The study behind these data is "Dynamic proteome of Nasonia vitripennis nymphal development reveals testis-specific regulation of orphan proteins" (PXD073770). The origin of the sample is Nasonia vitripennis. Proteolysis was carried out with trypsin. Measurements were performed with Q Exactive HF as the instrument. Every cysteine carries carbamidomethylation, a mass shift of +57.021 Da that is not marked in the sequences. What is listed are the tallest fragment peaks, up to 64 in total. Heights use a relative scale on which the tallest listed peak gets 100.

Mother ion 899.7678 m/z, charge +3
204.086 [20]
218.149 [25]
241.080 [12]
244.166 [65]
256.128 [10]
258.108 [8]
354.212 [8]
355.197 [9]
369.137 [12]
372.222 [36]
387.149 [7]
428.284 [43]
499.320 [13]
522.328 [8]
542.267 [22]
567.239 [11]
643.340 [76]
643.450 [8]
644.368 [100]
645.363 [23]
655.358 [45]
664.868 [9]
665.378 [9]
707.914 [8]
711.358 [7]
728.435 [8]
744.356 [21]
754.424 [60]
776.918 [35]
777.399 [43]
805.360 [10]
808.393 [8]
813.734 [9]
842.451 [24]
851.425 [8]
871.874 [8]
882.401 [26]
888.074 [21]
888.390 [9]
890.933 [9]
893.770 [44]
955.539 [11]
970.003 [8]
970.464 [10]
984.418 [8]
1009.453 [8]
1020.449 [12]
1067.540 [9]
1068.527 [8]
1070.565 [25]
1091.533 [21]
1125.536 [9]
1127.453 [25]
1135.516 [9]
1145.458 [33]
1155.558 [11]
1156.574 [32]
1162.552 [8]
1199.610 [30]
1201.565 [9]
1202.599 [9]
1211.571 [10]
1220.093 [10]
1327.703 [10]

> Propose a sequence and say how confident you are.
{"EEQEDEKEQPQKEDLNTQAPIAK": "confident"}

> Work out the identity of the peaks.
218.149 → y2
241.080 → b2-H2O
354.212 → PQK internal
369.137 → b3-H2O
387.149 → b3
428.284 → y4
499.320 → y5
655.358 → y12-H2O++
711.358 → PQKEDL internal
728.435 → y7
776.918 → y14++
805.360 → b13-H2O++
813.734 → y21+++
871.874 → b14++
893.770 → parent-H2O+++
955.539 → y9
1070.565 → y10
1091.533 → y19++
1127.453 → b9-H2O
1135.516 → b19++
1145.458 → b9
1199.610 → y11
1211.571 → y21-NH3++
1220.093 → y21++
1327.703 → y12